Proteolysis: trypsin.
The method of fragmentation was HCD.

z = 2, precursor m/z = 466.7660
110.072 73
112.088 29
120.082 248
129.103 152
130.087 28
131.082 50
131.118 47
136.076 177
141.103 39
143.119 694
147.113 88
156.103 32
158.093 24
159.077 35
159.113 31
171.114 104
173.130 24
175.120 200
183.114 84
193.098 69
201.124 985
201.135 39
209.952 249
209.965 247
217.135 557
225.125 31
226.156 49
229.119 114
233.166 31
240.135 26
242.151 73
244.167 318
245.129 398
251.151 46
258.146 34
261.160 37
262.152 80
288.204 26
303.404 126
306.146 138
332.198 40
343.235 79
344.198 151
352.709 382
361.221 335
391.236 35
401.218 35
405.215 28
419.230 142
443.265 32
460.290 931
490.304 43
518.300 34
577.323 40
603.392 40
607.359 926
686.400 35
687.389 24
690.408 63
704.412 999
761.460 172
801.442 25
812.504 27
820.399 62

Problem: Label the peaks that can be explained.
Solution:
ion	m/z
immonium R-NH3	112.088
immonium F	120.082
y1-NH3	158.093
y1	175.120
a2	201.124
int(PF-CO)	217.135
b2	229.119
int(PF)	245.129
y2	262.152
y3-NH3	344.198
y6++	352.709
y3	361.221
y4-NH3	443.265
y4	460.290
y5	607.359
y6-H2O	686.400
y6-NH3	687.389
y6	704.412

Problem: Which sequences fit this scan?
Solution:
- DLPFVVSR	99%
Probable second peptide in the scan: GISAFIVPK [z=2] - y1 147.113, b2 171.114, y2 244.167, b3 258.146, y3 343.235, y5 603.392, y7 761.460